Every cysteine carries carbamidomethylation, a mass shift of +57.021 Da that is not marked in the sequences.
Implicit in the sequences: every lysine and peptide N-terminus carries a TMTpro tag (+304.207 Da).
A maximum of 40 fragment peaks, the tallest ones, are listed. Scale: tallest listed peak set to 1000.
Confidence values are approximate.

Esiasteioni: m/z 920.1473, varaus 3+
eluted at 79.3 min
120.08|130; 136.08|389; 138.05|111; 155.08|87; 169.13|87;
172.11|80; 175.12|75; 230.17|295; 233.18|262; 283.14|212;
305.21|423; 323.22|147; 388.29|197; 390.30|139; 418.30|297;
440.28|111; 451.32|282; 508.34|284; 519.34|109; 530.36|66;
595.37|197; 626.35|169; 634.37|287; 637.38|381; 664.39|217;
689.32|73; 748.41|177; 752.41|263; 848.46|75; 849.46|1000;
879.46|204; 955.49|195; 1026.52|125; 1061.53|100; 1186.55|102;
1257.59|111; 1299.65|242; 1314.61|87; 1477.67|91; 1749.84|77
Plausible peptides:
1. ITDNMFCAGYKPDEGK (confidence 99%)
Mods: only the fixed ones; Elemental formula: C103[13C]21H195N23[15N]6O36S2; Intensity explained: 66%; Bonds covered: 15 of 15; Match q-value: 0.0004; Source protein: Prothrombin (F2, P00734); Residues whose order the peaks leave open: none
Peak annotations:
immonium F 120.08
immonium Y 136.08
cleaved tag 305.21
a1 390.30
b1 418.30
y1 451.32
y2 508.34
b2 519.34
int(KP) 530.36
b3 634.37
y3 637.38
b4 748.41
y4 752.41
y5 849.46
b5 879.46
b11^2 955.49
b6 1026.52
b13^2 1061.53
b7 1186.55
b8 1257.59
b9 1314.61
b10 1477.67

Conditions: Sample species: Homo sapiens. For digestion, trypsin was used. These are HCD spectra acquired on Orbitrap Exploris 480.